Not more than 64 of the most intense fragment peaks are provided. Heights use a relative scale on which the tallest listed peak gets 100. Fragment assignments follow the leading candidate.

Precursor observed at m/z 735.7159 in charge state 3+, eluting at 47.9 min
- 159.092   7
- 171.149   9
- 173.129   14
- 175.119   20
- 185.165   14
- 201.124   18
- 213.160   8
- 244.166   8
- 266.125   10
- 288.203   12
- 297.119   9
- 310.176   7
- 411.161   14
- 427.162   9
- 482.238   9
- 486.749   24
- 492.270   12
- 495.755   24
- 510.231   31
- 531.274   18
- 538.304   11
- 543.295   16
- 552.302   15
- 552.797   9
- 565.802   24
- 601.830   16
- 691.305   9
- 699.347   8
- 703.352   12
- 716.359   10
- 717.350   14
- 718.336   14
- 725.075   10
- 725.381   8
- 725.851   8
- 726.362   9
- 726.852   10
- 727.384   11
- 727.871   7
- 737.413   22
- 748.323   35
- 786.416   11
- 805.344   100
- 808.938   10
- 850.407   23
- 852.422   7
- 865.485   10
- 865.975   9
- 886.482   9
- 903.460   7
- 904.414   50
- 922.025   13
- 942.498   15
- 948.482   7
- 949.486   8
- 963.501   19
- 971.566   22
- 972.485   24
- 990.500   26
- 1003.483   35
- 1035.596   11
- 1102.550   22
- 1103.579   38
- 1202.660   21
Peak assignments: 175.119 y1+ | 531.274 y4+ | 691.305 y5+ | 748.323 y6+ | 805.344 y7+ | 904.414 y8+ | 1003.483 y9+ | 1102.550 y10+ | 201.124 b2+ | 903.460 b8+ | 990.500 b9+ | 495.755 b9++ | 1103.579 b10+ | 552.302 b10++ | 1202.660 b11+ | 601.830 b11++ | 972.485 b9-H2O+ | 486.749 b9-H2O++ | 543.295 b10-H2O++ | 173.129 a2+ | 185.165 int(IV-CO) | 213.160 int(IV)
Rank 1: TVTRYPANSIVVVGGC[+57.0215]PVC[+57.0215]R
P(correct): 99%
Monoisotopic mass: 2204.1194 Da; Error: +2.9 ppm; Share of listed intensity explained: 53%; Bond coverage: 11 of 19; Stretches of unproven order: T1-V2, T3-N8, P17-C19

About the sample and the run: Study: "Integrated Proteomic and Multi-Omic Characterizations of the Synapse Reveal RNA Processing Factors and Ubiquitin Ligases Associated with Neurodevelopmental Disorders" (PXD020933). The study's record names Homo sapiens and Mus musculus. Experimental condition: strain: hiPSC-derived induced neurons; material: induced neurons; time: 3 weeks; extract: postsynaptic density fraction. The digest was prepared with trypsin. MS/MS on Q Exactive, fragmentation by HCD.